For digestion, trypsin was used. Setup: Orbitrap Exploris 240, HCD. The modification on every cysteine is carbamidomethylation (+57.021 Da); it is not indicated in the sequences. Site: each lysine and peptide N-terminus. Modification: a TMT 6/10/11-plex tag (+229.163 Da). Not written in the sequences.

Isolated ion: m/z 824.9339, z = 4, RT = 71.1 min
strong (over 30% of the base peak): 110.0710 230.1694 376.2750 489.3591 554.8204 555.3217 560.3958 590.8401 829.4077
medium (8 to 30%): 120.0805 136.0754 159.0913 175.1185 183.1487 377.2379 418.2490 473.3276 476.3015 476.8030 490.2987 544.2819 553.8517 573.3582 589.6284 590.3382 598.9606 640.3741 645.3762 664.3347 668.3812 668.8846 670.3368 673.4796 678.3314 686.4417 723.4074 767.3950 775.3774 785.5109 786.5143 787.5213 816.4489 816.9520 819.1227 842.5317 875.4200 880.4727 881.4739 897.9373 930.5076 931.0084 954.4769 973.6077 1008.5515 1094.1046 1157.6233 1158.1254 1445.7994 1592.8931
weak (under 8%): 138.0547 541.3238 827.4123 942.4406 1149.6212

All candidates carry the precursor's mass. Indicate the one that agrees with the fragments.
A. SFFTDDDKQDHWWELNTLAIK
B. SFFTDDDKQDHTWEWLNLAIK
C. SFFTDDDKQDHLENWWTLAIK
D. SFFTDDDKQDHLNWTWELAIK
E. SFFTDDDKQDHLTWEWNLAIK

SFFTDDDKQDHLTWEWNLAIK, choice E. Matched b and y fragment ions: 10 for A, 11 for B, 11 for C, 11 for D and 15 for E.

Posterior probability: 98%
Annotated peaks:
376.2750 → y1
489.3591 → y2
560.3958 → y3
673.4796 → y4
787.5213 → y5
973.6077 → y6
827.4123 → b5
942.4406 → b6
829.4077 → b10²⁺
897.9373 → b11²⁺
598.9606 → b11³⁺
954.4769 → b12²⁺
670.3368 → b13³⁺
775.3774 → b15³⁺
875.4200 → b17³⁺
110.0710 → imm H
120.0805 → imm F
159.0913 → imm W
230.1694 → whole tag